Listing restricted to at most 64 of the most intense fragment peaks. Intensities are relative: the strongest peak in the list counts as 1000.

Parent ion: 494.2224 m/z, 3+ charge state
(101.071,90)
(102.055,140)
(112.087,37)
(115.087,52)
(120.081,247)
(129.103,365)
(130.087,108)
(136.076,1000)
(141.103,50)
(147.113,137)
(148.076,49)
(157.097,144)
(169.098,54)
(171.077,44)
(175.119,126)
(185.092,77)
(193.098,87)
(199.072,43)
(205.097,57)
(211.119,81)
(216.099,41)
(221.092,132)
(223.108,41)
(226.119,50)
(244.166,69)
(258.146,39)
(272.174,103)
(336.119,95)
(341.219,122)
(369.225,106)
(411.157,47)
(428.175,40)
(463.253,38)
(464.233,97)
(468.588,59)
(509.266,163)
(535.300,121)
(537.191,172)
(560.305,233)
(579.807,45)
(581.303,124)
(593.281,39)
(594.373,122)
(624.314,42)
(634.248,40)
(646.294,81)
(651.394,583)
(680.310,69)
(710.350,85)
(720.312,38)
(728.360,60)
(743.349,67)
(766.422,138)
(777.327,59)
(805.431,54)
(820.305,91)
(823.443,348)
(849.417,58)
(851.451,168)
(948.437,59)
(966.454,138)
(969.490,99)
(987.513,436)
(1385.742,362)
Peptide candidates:
* SPQSDPADTPTNTK plus a sodium ion in place of a proton (+21.982 Da), site not determined, probability 40%
* other, probability 60%
Neutral mass: 1479.645 Da
Assigned peaks:
y1-18	129.103
y5	560.305
a2	157.097
y9	966.454
y1	147.113
y1-17	130.087
b8	820.305
immonium Q	101.071
b2	185.092
y9-18	948.437
y4	463.253

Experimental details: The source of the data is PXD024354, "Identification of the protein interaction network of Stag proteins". The sample analysed here came from Homo sapiens. Conditions of this sample: strain: HCT116 RAD21-mAID-mClover OsTIR1; material: chromatin-bound protein immunoprecipitate. Protein cleavage by trypsin. Recorded on Q Exactive. Fragments with a clear isotope pattern were recalculated as singly charged ions.